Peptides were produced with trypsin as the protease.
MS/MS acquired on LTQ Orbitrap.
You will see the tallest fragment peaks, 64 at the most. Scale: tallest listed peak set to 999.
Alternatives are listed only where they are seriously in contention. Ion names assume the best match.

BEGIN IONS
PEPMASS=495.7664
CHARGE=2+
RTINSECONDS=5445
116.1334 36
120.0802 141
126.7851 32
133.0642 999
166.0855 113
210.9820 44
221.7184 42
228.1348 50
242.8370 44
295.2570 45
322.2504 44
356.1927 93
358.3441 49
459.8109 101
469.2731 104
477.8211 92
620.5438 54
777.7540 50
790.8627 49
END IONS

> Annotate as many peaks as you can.
166.0855 -> y1 +F, 228.1348 -> b2 +VQ, 356.1927 -> b3 +Q, 469.2731 -> b4 +L, 120.0802 -> imm F

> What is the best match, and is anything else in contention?
VQQLLQDF - 98%

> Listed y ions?
y1.

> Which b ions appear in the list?
b2, b3 and b4.

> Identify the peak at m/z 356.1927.
m/z 356.1927 is labelled b3, which refers to the first 3 residues (VQQ), charge 1+.

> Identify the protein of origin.
Heat shock 70 kDa protein 18 (HSP70-18, Q9C7X7), residues 352 to 359 (other genes whose proteins hold it: 8).